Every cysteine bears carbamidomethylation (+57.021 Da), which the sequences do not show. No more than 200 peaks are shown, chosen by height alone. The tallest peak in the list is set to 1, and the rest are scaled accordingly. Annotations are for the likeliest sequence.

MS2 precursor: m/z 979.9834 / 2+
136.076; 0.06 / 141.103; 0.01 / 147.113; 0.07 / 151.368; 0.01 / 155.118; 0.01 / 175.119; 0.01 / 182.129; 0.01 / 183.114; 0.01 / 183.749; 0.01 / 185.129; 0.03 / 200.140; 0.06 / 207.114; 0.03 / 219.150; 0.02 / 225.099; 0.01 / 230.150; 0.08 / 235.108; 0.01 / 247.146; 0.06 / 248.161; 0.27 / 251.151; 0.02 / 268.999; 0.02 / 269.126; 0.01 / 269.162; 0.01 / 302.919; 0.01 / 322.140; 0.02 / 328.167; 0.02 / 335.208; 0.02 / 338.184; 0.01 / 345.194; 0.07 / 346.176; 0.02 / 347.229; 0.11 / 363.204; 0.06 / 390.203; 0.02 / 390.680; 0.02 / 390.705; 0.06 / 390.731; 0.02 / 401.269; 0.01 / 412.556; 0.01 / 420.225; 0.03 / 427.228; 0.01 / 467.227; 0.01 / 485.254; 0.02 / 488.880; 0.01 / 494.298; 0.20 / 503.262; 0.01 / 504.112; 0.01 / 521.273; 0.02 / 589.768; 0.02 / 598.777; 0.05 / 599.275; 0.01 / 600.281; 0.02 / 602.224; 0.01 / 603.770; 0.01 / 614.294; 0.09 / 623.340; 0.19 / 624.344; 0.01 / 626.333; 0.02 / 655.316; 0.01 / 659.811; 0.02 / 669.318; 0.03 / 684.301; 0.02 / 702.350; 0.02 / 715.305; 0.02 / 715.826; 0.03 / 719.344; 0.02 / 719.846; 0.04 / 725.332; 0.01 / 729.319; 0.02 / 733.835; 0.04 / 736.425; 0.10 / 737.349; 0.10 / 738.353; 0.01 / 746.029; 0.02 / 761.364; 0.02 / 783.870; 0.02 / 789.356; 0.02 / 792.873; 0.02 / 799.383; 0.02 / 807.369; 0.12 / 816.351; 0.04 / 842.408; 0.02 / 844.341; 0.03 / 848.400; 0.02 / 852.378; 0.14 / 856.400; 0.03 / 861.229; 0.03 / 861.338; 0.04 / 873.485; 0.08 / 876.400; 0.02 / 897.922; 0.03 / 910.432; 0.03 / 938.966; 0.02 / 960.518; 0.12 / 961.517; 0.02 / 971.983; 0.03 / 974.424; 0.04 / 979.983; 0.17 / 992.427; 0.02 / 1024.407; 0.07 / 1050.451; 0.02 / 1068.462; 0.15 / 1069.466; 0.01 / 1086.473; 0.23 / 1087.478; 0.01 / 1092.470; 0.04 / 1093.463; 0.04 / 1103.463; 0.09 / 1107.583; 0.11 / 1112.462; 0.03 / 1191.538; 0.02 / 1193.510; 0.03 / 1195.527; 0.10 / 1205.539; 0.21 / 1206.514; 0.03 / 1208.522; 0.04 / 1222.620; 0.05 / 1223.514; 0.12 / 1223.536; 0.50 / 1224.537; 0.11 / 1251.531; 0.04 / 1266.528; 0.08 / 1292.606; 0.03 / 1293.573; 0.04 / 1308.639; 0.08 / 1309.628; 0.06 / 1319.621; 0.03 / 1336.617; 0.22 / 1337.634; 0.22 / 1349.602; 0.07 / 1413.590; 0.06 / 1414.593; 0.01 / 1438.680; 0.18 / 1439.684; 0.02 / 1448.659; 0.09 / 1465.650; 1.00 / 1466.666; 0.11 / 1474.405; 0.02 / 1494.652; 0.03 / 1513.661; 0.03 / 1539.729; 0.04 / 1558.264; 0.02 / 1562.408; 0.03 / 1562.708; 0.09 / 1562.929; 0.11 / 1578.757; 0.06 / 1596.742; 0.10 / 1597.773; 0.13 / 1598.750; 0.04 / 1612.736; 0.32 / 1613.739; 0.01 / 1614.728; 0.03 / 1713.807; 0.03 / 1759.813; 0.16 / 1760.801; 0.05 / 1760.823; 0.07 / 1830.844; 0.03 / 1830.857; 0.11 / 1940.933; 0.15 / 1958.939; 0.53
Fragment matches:
147.11: y1 +K
248.16: y2 +T
347.23: y3 +V
494.30: y4 +F
623.34: y5 +E
736.43: y6 +I
873.49: y7 +H
960.52: y8 +S
1107.58: y9 +F
1222.62: y10 +D
669.32: y11^2 +D
1438.68: y12 +T
719.85: y12^2
1539.73: y13 +T
1596.74: y14 +G
1759.81: y15 +Y
1830.86: y16 +A
200.14: b2 +KA
363.20: b3 +Y
420.23: b4 +G
521.27: b5 +T
737.35: b7 +TD
852.38: b8 +D
1086.47: b10 +FS
1223.54: b11 +H
1336.62: b12 +I
1465.65: b13 +E
1612.74: b14 +F
856.40: b15^2 +V
230.15: y2-H2O
1319.62: y11-H2O
761.36: y13-H2O^2
1578.76: y14-H2O
182.13: b2-H2O
183.11: b2-NH3
345.19: b3-H2O
346.18: b3-NH3
503.26: b5-H2O
719.34: b7-H2O
1068.46: b10-H2O
1205.54: b11-H2O
1206.51: b11-NH3
659.81: b12-H2O^2
897.92: b16-H2O^2
335.21: a3
979.98: p^2
207.11: internal AY-CO
219.15: internal FV-CO
225.10: internal SH
235.11: internal AY
247.15: internal FV
251.15: internal HI
322.14: internal YGT
338.18: internal SHI
390.20: internal IEF
467.23: internal SHIE
485.25: internal FSHI
136.08: imm(Y)
624.34: y5 isotope
738.35: b7 isotope
961.52: y8 isotope
1069.47: b10-H2O isotope
1087.48: b10 isotope
1224.54: b11 isotope
1439.68: y12 isotope
1466.67: b13 isotope
1613.74: b14 isotope
1760.82: y15 isotope
Candidate: KAYGTTDDFSHIEFVTK
How sure: secure
Monoisotopic mass: 1957.9422 Da
Error: +5.1 ppm
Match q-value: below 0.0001
Neutral mass: 1957.952 Da
Order not fixed by the main ion series: none

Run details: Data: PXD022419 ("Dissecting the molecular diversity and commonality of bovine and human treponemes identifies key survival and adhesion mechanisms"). The sample: organism: Treponema phagedenis; material: cell pellet. Enzyme: trypsin. Spectrometer: Q Exactive.